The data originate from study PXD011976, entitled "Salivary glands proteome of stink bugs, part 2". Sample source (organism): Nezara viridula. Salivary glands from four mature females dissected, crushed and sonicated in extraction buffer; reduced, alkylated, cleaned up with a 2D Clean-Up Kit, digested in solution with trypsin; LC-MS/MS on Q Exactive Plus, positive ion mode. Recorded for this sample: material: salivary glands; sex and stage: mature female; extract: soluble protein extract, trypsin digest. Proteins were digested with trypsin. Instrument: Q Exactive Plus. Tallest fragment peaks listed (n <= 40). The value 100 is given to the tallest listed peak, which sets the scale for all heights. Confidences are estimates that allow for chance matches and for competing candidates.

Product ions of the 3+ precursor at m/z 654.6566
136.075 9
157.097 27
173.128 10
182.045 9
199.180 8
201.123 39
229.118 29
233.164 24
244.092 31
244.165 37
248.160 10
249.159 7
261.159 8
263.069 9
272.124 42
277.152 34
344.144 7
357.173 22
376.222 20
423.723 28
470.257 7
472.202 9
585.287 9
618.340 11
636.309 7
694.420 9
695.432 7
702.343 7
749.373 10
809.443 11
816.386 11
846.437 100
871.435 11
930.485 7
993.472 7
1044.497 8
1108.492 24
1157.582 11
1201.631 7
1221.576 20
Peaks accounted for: 248.160 y2+ +TK; 618.340 y5+ +EQL; 749.373 y6+ +M; 846.437 y7+ +P; 423.723 y7++; 993.472 y8+ +M[+15.9949]; 1108.492 y9+ +D; 1221.576 y10+ +L; 157.097 b2+ +GV; 272.124 b3+ +D; 1044.497 y9-CH4SO+; 1157.582 y10-CH4SO+; 344.144 int(DLD); 357.173 int(LDQ); 470.257 int(LDQL); 472.202 int(DLDQ)
Best match: GVDLDQLLDM[+15.9949]PMEQLTK (99%)
Formula: C83H140N20O30S2
Theoretical neutral mass: 1960.9486 Da
Backbone bonds with an ion: 9 of 16
From protein: 40S ribosomal protein S15 (NEZAVI_LOCUS9465, A0A9P0MPN6)
Residues: 21-37
Protein's organism: Nezara viridula
Order not fixed by the main ion series: G1-V2, L4-L7, E13-L15, T16-K17